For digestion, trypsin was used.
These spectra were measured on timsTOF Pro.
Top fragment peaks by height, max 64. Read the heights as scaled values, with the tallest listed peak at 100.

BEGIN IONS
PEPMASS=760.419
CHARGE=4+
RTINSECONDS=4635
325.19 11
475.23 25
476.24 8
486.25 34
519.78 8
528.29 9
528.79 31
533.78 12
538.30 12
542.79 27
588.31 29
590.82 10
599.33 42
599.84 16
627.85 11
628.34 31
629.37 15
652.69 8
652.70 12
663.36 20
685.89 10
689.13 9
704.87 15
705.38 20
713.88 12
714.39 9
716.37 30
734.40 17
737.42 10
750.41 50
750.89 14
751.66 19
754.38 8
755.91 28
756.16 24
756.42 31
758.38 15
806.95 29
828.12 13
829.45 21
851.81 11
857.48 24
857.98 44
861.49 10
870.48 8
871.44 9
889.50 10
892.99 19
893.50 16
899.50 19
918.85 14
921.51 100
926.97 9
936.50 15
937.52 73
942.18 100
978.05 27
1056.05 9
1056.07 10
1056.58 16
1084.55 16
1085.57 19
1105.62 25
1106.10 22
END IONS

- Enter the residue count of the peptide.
  Its length is 27 residues.

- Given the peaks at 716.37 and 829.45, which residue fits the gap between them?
  Between the peaks lies a gap of 113.08, matching leucine or isoleucine (L/I), for which the residue mass is 113.08.

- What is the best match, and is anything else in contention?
  TIEDLRDQILGATIENSKIVLQIDNAR
Posterior probability: 0.99

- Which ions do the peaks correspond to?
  [(475.23, "y4"), (486.25, "b8²⁺"), (533.78, "b9-H2O²⁺"), (538.30, "y14³⁺"), (542.79, "b9²⁺"), (588.31, "y5"), (599.33, "b10²⁺"), (627.85, "b11²⁺"), (663.36, "b12²⁺"), (685.89, "y12²⁺"), (704.87, "b13-H2O²⁺"), (705.38, "b13-H2O²⁺ isotope"), (713.88, "b13²⁺"), (716.37, "y6"), (750.41, "y13²⁺"), (755.91, "p-H2O⁴⁺"), (756.16, "p-NH3⁴⁺"), (756.42, "p-NH3⁴⁺ isotope"), (806.95, "y14²⁺"), (829.45, "y7"), (857.48, "y15²⁺"), (857.98, "y15²⁺ isotope"), (892.99, "y16²⁺"), (921.51, "y17²⁺"), (926.97, "b17-NH3²⁺"), (942.18, "y25³⁺"), (978.05, "y18²⁺"), (1056.07, "b19²⁺"), (1056.58, "b19²⁺ isotope"), (1084.55, "b9"), (1105.62, "b20²⁺")]

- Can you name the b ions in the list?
  b8, b9, b10, b11, b12, b13, b19 and b20.

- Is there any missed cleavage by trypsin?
  The enzyme failed to cut after R6 and K18, giving a count of 2.

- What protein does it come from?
  Keratin, type I cytoskeletal 19 (KRT19, P08728), residues 132 to 158.